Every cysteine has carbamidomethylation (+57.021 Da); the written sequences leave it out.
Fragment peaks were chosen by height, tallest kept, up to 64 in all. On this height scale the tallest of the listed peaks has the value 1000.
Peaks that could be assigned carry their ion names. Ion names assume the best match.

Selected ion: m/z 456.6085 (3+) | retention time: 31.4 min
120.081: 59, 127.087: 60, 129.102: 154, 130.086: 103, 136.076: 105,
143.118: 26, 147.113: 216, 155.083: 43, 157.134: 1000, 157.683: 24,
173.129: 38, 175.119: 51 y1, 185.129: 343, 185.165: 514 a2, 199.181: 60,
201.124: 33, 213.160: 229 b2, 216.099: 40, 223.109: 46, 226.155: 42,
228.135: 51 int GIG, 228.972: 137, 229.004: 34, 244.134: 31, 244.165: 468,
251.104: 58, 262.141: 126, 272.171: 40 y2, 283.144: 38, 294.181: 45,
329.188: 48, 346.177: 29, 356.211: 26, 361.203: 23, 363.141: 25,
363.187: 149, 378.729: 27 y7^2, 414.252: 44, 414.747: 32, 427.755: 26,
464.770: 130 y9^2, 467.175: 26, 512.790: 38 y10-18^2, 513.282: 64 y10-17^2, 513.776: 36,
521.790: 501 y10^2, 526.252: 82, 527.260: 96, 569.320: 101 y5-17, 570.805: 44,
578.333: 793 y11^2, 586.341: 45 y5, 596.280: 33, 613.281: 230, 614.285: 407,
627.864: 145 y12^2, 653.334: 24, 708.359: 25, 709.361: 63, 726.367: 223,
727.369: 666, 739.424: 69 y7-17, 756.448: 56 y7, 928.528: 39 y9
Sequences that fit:
1. IVINTAGIGTRPR - secure
Molecular formula: C59H106N20O17 | Calculated monoisotopic mass: 1366.8045 Da | Bonds covered: 8 of 12 | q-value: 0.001 | Measured neutral mass: 1366.804 Da

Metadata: Sample conditions: organism: Metallosphaera javensis and Candidatus Micrarchaeota ARM-1; material: whole cells; treatment: co-culture with symbiont ARM-1. Enzyme used for proteolysis: trypsin. Setup: Orbitrap Exploris 480, HCD.